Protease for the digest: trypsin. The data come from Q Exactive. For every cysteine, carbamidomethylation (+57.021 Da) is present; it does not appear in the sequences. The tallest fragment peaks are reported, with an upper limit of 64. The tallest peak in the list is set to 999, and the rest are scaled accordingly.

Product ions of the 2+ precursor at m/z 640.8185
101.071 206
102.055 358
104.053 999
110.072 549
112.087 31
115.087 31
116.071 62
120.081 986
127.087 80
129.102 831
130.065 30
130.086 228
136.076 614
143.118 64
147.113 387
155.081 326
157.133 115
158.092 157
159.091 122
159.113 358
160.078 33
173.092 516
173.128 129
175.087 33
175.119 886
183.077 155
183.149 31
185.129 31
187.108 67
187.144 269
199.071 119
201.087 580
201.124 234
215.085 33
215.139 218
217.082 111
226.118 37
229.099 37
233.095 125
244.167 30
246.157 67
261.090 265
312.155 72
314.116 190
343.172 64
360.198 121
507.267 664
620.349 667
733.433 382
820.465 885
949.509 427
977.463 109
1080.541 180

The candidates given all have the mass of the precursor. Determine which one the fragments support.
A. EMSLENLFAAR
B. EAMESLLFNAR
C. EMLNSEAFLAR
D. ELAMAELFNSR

EAMESLLFNAR, labeled B. The b and y ion matches total 3 for A, 10 for B, 3 for C and 1 for D.

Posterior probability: 99%
Annotated peaks: 102.06 [a1], 104.05 [M immonium], 112.09 [R-NH3 immonium], 120.08 [F immonium], 158.09 [y1-NH3], 173.09 [a2], 173.13 [SL-CO internal], 175.12 [y1], 183.08 [b2-H2O], 199.07 [ES-H2O internal], 201.09 [b2], 201.12 [SL internal], 217.08 [ES internal], 233.10 [ME-CO internal], 246.16 [y2], 261.09 [ME internal], 314.12 [b3-H2O], 343.17 [y3-NH3], 360.20 [y3], 507.27 [y4], 620.35 [y5], 733.43 [y6], 820.47 [y7], 949.51 [y8], 1080.54 [y9]